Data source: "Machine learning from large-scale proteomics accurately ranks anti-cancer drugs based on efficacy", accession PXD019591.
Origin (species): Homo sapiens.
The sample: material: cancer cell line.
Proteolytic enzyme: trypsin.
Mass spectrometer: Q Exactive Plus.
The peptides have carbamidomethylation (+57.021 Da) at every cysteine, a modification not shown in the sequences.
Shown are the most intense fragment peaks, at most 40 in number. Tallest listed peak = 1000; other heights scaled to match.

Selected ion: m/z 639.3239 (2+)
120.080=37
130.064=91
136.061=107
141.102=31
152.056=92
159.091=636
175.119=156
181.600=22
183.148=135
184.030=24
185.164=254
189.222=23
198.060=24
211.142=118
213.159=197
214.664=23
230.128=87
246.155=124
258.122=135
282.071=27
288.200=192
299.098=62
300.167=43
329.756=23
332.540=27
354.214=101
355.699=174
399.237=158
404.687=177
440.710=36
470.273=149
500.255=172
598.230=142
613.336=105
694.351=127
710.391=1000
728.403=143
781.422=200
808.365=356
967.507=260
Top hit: VIWAPLGGGT[Phospho]AR, 0.99
Modifications: phosphorylation on T10 | Formula: C55H89N16O17P | Calculated mass: 1276.6329 Da | Intensity explained: 80% | Bond coverage: 6 of 11 | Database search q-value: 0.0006 | Protein: Isoform 2 of Rho GTPase-activating protein 22 (ARHGAP22, Q7Z5H3-2) | Residues: 143-154 | Measured neutral mass: 1276.633 Da | Order taken from the database: V1-I2, P5-L6, G7-T10
Ions assigned:
120.080=37 = unassigned
130.064=91 = unassigned
136.061=107 = unassigned
141.102=31 = unassigned
152.056=92 = unassigned
159.091=636 = imm. W
175.119=156 = y1
181.600=22 = unassigned
183.148=135 = internal-PL-28
184.030=24 = unassigned
185.164=254 = a2
189.222=23 = unassigned
198.060=24 = unassigned
211.142=118 = internal-PL
213.159=197 = b2
214.664=23 = unassigned
230.128=87 = internal-WA-28
246.155=124 = y2
258.122=135 = internal-WA
282.071=27 = unassigned
288.200=192 = unassigned
299.098=62 = unassigned
300.167=43 = internal-IW
329.756=23 = unassigned
332.540=27 = unassigned
354.214=101 = unassigned
355.699=174 = y8-98^2
399.237=158 = b3
404.687=177 = y8^2
440.710=36 = unassigned
470.273=149 = b4
500.255=172 = y6-98
598.230=142 = y6
613.336=105 = y7-98
694.351=127 = unassigned
710.391=1000 = y8-98
728.403=143 = unassigned
781.422=200 = y9-98
808.365=356 = y8
967.507=260 = y10-98